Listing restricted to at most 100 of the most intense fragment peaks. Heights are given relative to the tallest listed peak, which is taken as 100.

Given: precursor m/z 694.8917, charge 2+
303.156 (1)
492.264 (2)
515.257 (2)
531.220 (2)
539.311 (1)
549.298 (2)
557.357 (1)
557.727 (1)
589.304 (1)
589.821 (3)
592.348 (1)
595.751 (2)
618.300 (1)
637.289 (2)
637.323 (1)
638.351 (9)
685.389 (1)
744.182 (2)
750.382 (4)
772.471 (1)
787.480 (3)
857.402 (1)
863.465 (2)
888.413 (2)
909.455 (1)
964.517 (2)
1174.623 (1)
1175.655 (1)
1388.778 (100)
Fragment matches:
637.29,y5
750.38,y6 +I
863.47,y7 +L
964.52,y8 +T
589.82,y9 2+ +K[hydroxyisobutyryl]
638.35,y10 2+ +P
1388.78,precursor
Call: LPK[hydroxyisobutyryl]TLIPDSYR [0.40]; else none of these [0.60]
Observed mass: 1387.769 Da

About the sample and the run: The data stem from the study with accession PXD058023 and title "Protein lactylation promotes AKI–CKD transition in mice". Sampled organism(s): Mus musculus. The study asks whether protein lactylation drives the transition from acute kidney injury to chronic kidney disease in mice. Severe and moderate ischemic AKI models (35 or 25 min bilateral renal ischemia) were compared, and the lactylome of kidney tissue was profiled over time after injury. Kidney tissue ground in liquid nitrogen and lysed in 8 M urea with deacetylase inhibitors (NAM, TSA). Proteins reduced with DTT, alkylated with iodoacetamide and digested with trypsin. Lactyl-lysine peptides enriched, analysed by LC-MS/MS on a timsTOF Pro. Experimental condition: material: kidney. The digest was prepared with trypsin. Note that the instrument was timsTOF Pro. Multiply charged fragments may be listed at their singly charged m/z, since the data were charge-deconvoluted.